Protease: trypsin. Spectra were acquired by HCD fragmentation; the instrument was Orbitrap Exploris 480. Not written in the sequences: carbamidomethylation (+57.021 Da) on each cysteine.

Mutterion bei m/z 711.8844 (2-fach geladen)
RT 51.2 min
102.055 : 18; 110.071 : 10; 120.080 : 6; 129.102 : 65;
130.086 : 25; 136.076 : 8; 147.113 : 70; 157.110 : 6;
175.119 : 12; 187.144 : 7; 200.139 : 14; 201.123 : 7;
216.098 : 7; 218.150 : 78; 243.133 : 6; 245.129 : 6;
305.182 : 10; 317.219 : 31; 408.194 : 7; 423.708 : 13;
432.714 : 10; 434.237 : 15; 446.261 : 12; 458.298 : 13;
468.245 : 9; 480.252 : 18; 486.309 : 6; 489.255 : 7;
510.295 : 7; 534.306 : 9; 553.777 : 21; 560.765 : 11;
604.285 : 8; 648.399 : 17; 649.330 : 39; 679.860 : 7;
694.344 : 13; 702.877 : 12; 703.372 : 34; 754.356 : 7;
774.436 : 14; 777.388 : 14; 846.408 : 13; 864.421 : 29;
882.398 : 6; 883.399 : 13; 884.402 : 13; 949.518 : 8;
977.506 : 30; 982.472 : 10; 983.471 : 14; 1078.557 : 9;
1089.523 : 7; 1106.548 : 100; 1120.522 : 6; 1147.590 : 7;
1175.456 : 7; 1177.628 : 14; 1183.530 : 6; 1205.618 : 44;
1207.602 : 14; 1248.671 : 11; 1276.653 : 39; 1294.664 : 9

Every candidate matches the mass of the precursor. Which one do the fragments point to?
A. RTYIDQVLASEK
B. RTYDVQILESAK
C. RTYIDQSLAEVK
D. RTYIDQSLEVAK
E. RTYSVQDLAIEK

It's D: RTYIDQSLEVAK. The b and y ion matches total 7 for A, 5 for B, 11 for C, 16 for D and 3 for E.

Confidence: 99%
Peaks accounted for:
* 102.055 = immonium E
* 129.102 = y1-18
* 130.086 = y1-17
* 136.076 = immonium Y
* 147.113 = y1
* 200.139 = y2-18
* 201.123 = y2-17
* 216.098 = int(QS)
* 218.150 = y2
* 243.133 = int(LE)
* 317.219 = y3
* 423.708 = b7-18^2+
* 432.714 = b7^2+
* 446.261 = y4
* 480.252 = b8-18^2+
* 489.255 = b8^2+
* 534.306 = b4
* 553.777 = b9^2+
* 649.330 = b5
* 702.877 = precursor-18^2+
* 703.372 = precursor-17^2+
* 774.436 = y7
* 777.388 = b6
* 846.408 = b7-18
* 864.421 = b7
* 977.506 = b8
* 1078.557 = a9
* 1089.523 = b9-17
* 1106.548 = b9
* 1147.590 = y10-18
* 1177.628 = a10
* 1205.618 = b10
* 1276.653 = b11